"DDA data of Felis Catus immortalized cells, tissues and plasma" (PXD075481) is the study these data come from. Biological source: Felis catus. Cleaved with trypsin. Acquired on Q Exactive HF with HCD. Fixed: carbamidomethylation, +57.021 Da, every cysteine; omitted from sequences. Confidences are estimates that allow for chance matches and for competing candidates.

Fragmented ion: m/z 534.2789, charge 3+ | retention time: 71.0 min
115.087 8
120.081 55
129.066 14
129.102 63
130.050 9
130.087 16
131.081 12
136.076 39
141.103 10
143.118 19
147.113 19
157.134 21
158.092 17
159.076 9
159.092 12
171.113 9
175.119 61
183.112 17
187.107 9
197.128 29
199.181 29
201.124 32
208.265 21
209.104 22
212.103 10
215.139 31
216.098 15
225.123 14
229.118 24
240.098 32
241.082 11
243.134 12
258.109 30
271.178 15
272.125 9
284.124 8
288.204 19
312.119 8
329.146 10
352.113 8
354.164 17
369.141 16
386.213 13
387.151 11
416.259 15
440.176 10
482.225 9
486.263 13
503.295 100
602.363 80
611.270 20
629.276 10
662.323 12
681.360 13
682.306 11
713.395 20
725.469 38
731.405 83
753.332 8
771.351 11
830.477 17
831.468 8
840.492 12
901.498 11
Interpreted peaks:
175.119 y1 +R
288.204 y2 +L
416.259 y3 +Q
503.295 y4 +S
602.363 y5 +V
731.405 y6 +E
830.477 y7 +V
243.134 b2 +EI
629.276 b5 +EQE
771.351 b7 +AA
158.092 y1-NH3
271.178 y2-NH3
486.263 y4-NH3
713.395 y6-H2O
225.123 b2-H2O
354.164 b3-H2O
482.225 b4-H2O
611.270 b5-H2O
682.306 b6-H2O
753.332 b7-H2O
215.139 a2
143.118 int AV-CO
171.113 int AV
187.107 int VS
201.124 int VE-CO
216.098 int SQ
229.118 int VE
240.098 int EQ-H2O
258.109 int EQ
272.125 int EAA
329.146 int QEA
369.141 int EQE-H2O
387.151 int EQE
Likeliest peptide: EIEQEAAVEVSQLR (near certain, 99%)
Bonds covered: 9 of 13; Species: Felis catus; Precursor neutral mass: 1599.815 Da; Residues the ladder does not order: E1-I2, E3-E5